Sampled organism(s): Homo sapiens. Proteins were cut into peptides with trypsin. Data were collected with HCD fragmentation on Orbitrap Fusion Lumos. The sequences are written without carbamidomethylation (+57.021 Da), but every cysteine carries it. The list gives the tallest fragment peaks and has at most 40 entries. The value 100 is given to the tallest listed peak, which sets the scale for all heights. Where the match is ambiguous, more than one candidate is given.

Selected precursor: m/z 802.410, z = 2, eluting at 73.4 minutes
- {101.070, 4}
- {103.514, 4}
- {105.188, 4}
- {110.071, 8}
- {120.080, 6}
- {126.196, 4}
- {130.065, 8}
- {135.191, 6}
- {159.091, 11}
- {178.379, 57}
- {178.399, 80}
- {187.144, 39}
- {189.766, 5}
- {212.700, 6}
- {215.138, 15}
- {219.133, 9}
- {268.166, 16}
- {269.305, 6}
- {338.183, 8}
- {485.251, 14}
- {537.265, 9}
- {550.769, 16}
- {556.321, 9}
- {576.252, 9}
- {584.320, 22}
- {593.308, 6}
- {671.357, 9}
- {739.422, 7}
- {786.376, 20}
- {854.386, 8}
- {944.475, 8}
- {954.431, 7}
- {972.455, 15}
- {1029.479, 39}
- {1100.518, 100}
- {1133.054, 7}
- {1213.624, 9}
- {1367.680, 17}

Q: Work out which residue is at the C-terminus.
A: The residue is serine (S).

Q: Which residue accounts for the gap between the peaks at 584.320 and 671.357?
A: Measured gap 87.037 versus residue mass 87.032: a match to serine (S).

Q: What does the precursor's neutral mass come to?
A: First m/z − 1.00728, then × 2: 1602.805 Da.

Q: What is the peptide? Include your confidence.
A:
- FVTHVSDWGALATIS	99%

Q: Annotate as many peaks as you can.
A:
110.071,H immonium
120.080,F immonium
159.091,W immonium
187.144,internal TI-CO
215.138,internal TI
219.133,y2
338.183,internal VTH
485.251,b4
550.769,b10++
556.321,a5
584.320,b5
671.357,b6
786.376,b7
954.431,b8-H2O
972.455,b8
1029.479,b9
1100.518,b10
1213.624,b11
1367.680,b13-H2O

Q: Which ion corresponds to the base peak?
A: m/z 1100.518, ion b10, the first 10 residues (FVTHVSDWGA), charge 1+.

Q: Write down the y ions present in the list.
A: y2.